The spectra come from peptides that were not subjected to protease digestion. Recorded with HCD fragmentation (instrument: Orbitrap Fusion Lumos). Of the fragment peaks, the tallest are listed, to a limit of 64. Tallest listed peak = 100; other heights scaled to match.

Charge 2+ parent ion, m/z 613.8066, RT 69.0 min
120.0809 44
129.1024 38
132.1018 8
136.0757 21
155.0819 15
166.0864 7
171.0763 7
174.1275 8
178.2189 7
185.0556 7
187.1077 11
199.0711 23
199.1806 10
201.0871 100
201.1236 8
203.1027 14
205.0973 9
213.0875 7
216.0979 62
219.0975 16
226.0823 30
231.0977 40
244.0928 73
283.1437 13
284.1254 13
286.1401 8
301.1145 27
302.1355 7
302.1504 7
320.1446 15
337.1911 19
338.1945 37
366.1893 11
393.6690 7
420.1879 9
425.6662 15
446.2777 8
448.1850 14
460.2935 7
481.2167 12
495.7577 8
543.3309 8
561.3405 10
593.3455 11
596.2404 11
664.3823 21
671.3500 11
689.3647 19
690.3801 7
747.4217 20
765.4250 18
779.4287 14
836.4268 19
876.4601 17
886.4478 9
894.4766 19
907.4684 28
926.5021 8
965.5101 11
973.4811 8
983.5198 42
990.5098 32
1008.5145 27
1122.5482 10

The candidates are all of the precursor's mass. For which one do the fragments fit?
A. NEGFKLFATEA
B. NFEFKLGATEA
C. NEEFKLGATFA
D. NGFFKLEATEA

A (NEGFKLFATEA). Matched b and y ions per candidate: 12 for A, 6 for B, 3 for C and 5 for D.

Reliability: firm, 99%
Assigned peaks: 219.0975 is y2 | 320.1446 is y3 | 779.4287 is y7 | 926.5021 is y8 | 983.5198 is y9 | 244.0928 is b2 | 301.1145 is b3 | 448.1850 is b4 | 689.3647 is b6 | 836.4268 is b7 | 907.4684 is b8 | 1008.5145 is b9 | 201.0871 is y2-H2O | 302.1355 is y3-H2O | 965.5101 is y9-H2O | 226.0823 is b2-H2O | 671.3500 is b6-H2O | 990.5098 is b9-H2O | 495.7577 is b9-H2O++ | 216.0979 is a2 | 420.1879 is a4 | 203.1027 is int(TE-CO) | 205.0973 is int(GF) | 213.0875 is int(TE-H2O) | 231.0977 is int(TE) | 446.2777 is int(GFKL) | 460.2935 is int(KLFA) | 120.0809 is immonium F